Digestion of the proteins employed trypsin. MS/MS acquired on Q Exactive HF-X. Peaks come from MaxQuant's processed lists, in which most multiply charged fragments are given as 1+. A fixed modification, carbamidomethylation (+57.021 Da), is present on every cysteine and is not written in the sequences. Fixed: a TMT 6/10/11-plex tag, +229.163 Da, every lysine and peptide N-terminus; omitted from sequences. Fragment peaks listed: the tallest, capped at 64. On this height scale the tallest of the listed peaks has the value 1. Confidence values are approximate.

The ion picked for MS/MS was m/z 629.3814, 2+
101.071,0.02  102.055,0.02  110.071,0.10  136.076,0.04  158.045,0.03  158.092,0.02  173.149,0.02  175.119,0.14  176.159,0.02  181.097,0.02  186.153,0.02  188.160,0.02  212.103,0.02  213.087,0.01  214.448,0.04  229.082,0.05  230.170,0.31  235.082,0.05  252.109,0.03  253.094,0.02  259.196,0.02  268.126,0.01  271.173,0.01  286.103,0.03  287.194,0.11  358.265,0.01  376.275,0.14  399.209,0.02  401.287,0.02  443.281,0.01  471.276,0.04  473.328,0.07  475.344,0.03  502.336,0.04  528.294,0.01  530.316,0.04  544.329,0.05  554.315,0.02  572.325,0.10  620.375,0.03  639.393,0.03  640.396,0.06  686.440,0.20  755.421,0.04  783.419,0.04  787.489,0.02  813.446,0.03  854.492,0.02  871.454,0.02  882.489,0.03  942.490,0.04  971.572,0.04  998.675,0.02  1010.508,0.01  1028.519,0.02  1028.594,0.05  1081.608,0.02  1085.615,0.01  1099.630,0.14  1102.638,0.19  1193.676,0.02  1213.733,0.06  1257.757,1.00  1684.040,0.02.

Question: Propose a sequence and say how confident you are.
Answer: GPSTPNVK
Estimated confidence: 98%
Could also be: n/a

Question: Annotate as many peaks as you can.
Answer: 1257.76: prec | 230.17: tag ion | 686.44: y4 | 376.28: y1 | 287.19: b1 | 572.33: b4 | 544.33: a4 | 783.42: b6 | 755.42: a6 | 971.57: y7 | 471.28: b3 | 475.34: y2 | 882.49: b7 | 620.38: prec-H2O++ | 259.20: a1 | 787.49: y5 | 854.49: a7 | 554.32: b4-H2O | 443.28: a3 | 358.27: y1-H2O

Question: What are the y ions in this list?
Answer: y1, y2, y4, y5 and y7.